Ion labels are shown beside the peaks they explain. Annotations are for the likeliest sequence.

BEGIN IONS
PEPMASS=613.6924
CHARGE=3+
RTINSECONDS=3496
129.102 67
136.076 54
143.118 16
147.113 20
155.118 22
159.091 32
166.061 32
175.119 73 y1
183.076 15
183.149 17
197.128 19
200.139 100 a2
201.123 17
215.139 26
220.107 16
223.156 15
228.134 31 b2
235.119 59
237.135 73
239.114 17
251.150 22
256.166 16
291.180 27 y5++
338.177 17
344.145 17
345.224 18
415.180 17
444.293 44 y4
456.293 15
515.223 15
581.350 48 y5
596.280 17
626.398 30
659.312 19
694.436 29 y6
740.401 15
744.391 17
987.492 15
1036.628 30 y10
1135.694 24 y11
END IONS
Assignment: (cam)-GIEPHLVGATILHAVVR (0.35); something unlisted (0.65)

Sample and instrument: In terms of species, the sample is from Escherichia coli. Digest: trypsin. Run on Q Exactive, fragmented with HCD.